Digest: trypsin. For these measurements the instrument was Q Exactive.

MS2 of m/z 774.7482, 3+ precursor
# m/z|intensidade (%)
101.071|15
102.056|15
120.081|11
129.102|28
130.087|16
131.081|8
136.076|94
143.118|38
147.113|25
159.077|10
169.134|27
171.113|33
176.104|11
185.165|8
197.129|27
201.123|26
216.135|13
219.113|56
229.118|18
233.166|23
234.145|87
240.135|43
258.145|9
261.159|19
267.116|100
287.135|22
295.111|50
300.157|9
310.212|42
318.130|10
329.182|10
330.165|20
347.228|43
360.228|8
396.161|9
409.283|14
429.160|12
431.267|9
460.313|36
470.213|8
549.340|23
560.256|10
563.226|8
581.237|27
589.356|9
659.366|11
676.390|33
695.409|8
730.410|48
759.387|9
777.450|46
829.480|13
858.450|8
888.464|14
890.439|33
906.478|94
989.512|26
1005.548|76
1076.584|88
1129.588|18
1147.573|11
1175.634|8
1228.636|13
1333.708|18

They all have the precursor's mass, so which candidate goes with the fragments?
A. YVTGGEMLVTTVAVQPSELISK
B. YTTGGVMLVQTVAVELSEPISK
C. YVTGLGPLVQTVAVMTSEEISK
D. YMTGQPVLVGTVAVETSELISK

Answer: D, YMTGQPVLVGTVAVETSELISK.

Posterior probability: 99%
Explained peaks: 101.071 = Imm-Q, 102.056 = Imm-E, 129.102 = y1-H2O, 130.087 = y1-NH3, 131.081 = int(TG-CO), 136.076 = Imm-Y, 143.118 = int(VA-CO), 147.113 = y1, 159.077 = int(TG), 169.134 = int(PV-CO), 171.113 = int(VA), 197.129 = int(PV), 201.123 = int(TV), 216.135 = y2-H2O, 229.118 = int(VE), 234.145 = y2, 240.135 = int(VGT-H2O), 258.145 = int(VGT), 267.116 = a2, 287.135 = int(TGQ), 295.111 = b2, 300.157 = int(AVE), 310.212 = int(PVL), 318.130 = int(ETS), 329.182 = int(GTVA), 330.165 = int(VET), 347.228 = y3, 396.161 = b3, 409.283 = int(PVLV), 460.313 = y4, 563.226 = b5-H2O, 581.237 = b5, 589.356 = y5, 659.366 = y6-NH3, 676.390 = y6, 888.464 = y8-H2O, 890.439 = b8, 906.478 = y8, 989.512 = b9, 1005.548 = y9, 1076.584 = y10, 1147.573 = b11, 1228.636 = b12-H2O, 1333.708 = y13